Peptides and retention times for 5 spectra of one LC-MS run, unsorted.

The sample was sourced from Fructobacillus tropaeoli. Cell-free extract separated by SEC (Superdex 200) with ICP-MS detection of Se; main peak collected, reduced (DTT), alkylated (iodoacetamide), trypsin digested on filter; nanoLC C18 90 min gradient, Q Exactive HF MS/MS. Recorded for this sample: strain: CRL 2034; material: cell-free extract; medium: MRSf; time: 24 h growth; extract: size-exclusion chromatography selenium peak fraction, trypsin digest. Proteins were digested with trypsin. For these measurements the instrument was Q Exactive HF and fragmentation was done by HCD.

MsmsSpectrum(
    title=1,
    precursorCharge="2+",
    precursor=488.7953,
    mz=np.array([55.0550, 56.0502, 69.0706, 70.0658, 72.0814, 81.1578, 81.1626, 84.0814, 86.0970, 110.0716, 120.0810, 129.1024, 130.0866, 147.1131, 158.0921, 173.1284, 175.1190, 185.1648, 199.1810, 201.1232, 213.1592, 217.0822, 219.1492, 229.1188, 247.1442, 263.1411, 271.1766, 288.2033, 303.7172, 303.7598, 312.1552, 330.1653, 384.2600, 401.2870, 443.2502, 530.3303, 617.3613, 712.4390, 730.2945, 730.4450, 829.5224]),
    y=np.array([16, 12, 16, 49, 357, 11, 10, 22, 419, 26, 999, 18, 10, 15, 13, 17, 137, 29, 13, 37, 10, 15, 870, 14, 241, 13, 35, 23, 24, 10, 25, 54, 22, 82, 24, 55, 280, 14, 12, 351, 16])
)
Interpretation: FVISELIR
Reliability: firm
Not ruled out: none found
Matched peaks: 175.12 is y1 | 288.20 is y2 | 401.29 is y3 | 530.33 is y4 | 617.36 is y5 | 730.45 is y6 | 829.52 is y7 | 247.14 is b2 | 158.09 is y1-NH3 | 271.18 is y2-NH3 | 384.26 is y3-NH3 | 712.44 is y6-H2O | 219.15 is a2 | 173.13 is int IS-CO | 185.16 is int VI-CO | 201.12 is int IS | 213.16 is int VI | 217.08 is int SE | 312.16 is int ISE-H2O | 330.17 is int ISE | 443.25 is int ISEL | 72.08 is imm V | 86.10 is imm L/I | 120.08 is imm F
Recorded at 58.5 min

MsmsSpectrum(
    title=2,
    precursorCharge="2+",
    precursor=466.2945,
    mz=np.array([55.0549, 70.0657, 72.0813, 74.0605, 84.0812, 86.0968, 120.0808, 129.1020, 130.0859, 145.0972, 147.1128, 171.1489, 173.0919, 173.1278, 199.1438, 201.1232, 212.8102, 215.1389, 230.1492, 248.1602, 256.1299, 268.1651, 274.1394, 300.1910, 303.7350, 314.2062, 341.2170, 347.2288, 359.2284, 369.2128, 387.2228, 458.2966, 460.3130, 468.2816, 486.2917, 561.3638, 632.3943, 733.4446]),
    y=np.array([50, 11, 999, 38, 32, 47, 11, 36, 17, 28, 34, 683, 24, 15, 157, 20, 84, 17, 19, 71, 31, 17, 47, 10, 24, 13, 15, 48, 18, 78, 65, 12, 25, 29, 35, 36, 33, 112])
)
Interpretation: VVTATLVTK
Reliability: firm
Not ruled out: none found
Matched peaks: 147.11 is y1 | 248.16 is y2 | 347.23 is y3 | 460.31 is y4 | 561.36 is y5 | 632.39 is y6 | 733.44 is y7 | 199.14 is b2 | 300.19 is b3 | 129.10 is y1-H2O | 130.09 is y1-NH3 | 230.15 is y2-H2O | 171.15 is a2 | 145.10 is int TA-CO | 173.09 is int TA | 173.13 is int VT-CO | 201.12 is int VT | 215.14 is int TL | 256.13 is int TAT-H2O | 274.14 is int TAT | 314.21 is int TLV | 387.22 is int TATL | 72.08 is imm V | 74.06 is imm T | 84.08 is imm K-NH3 | 86.10 is imm L/I
Recorded at 35.3 min

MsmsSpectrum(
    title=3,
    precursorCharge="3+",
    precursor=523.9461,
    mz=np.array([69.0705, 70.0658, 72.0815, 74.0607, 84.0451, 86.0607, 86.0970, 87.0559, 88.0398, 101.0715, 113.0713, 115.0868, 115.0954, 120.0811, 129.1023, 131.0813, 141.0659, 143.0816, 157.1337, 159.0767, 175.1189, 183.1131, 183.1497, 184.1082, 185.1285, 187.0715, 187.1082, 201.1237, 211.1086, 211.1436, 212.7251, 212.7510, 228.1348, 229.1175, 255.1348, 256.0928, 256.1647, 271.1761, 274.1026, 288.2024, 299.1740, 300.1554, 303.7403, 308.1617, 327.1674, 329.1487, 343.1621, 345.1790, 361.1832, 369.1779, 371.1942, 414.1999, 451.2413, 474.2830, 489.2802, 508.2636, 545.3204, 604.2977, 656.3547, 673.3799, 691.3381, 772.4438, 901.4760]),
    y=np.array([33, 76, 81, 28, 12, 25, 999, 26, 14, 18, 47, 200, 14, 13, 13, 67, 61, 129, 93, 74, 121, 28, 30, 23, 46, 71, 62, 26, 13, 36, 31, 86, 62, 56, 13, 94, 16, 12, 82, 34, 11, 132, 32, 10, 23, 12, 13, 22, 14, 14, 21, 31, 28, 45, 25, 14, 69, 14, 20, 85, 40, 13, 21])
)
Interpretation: AAIDALNPLSDKADR
Reliability: firm
Not ruled out: none found
Matched peaks: 175.12 is y1 | 361.18 is y3 | 489.28 is y4 | 691.34 is y6 | 901.48 is y8 | 451.24 is y8++ | 508.26 is y9++ | 143.08 is b2 | 256.16 is b3 | 371.19 is b4 | 115.09 is a2 | 157.13 is int AI-CO | 183.11 is int LS-H2O | 183.15 is int PL-CO | 185.13 is int AI | 187.07 is int DA | 201.12 is int LS | 211.14 is int PL | 228.13 is int LN | 229.12 is int ID | 299.17 is int ALN | 300.16 is int AID | 414.20 is int DALN | 70.07 is imm P | 86.10 is imm L/I | 87.06 is imm N | 88.04 is imm D
Another precursor seems to contribute: GTDVQAWIR/2 at m/z 523.27, with 159.08 is b2 | 274.10 is b3 | 288.20 is y2 | 474.28 is y3 | 545.32 is y4 | 673.38 is y5 | 772.44 is y6
Recorded at 45.4 min

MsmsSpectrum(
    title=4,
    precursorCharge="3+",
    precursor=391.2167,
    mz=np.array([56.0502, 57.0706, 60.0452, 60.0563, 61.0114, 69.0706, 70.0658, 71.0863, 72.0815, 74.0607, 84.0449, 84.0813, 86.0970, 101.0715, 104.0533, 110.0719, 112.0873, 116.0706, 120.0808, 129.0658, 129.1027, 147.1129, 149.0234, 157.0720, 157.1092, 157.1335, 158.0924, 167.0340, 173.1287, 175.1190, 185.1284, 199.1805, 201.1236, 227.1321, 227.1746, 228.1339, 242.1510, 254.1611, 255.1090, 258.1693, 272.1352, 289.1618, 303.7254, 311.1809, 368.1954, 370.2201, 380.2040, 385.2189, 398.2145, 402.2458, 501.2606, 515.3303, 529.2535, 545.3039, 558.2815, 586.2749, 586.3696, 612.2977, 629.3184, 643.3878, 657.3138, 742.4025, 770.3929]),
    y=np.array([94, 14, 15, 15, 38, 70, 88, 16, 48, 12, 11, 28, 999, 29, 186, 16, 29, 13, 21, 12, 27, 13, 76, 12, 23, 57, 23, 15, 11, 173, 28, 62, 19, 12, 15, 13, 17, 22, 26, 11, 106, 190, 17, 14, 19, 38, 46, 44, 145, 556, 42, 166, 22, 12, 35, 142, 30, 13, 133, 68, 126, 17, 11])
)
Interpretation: RPGSMGAIINR
Reliability: firm
Not ruled out: none found
Matched peaks: 175.12 is y1 | 289.16 is y2 | 402.25 is y3 | 515.33 is y4 | 258.17 is y4++ | 586.37 is y5 | 643.39 is y6 | 254.16 is b2 | 311.18 is b3 | 398.21 is b4 | 529.25 is b5 | 586.27 is b6 | 657.31 is b7 | 770.39 is b8 | 157.11 is y1-H2O | 158.09 is y1-NH3 | 272.14 is y2-NH3 | 380.20 is b4-H2O | 370.22 is a4 | 501.26 is a5 | 558.28 is a6 | 629.32 is a7 | 742.40 is a8 | 101.07 is int GA-CO | 129.07 is int GA | 157.13 is int AI-CO | 185.13 is int AI | 199.18 is int II-CO | 227.17 is int II | 228.13 is int IN | 242.15 is int GAI | 60.05 is imm S | 70.07 is imm P | 86.10 is imm L/I | 104.05 is imm M | 112.09 is imm R-NH3
Recorded at 33.9 min

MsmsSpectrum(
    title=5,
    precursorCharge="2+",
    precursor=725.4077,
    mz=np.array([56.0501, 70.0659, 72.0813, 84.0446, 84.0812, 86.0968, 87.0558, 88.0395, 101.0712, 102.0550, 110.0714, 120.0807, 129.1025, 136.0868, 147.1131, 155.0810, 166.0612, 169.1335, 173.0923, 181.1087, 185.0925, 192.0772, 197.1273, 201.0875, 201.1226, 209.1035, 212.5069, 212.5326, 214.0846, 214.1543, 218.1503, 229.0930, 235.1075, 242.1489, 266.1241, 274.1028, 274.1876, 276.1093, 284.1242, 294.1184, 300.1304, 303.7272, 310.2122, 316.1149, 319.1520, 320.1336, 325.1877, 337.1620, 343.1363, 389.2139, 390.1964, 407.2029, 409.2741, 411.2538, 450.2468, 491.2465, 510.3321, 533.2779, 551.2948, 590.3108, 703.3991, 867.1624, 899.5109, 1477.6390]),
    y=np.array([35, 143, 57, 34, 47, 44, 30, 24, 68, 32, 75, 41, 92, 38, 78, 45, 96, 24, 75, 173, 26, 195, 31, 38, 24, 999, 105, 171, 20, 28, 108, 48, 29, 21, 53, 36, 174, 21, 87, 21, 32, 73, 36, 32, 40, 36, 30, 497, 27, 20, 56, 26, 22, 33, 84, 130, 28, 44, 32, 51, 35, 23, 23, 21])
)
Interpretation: AHQITPVLVTGDAK
Reliability: firm
Not ruled out: none found
Matched peaks: 147.11 is y1 | 218.15 is y2 | 390.20 is y4 | 491.25 is y5 | 590.31 is y6 | 703.40 is y7 | 209.10 is b2 | 337.16 is b3 | 450.25 is b4 | 551.29 is b5 | 129.10 is y1-H2O | 201.12 is y2-NH3 | 319.15 is b3-H2O | 320.13 is b3-NH3 | 533.28 is b5-H2O | 181.11 is a2 | 169.13 is int PV-CO | 197.13 is int PV | 214.15 is int QI-CO | 242.15 is int QI | 266.12 is int HQ | 274.10 is int TGD | 310.21 is int PVL | 510.33 is int PVLVT | 70.07 is imm P | 72.08 is imm V | 84.04 is imm Q-NH3 | 84.08 is imm K-NH3 | 86.10 is imm L/I | 88.04 is imm D | 101.07 is imm Q | 110.07 is imm H
Recorded at 37.8 min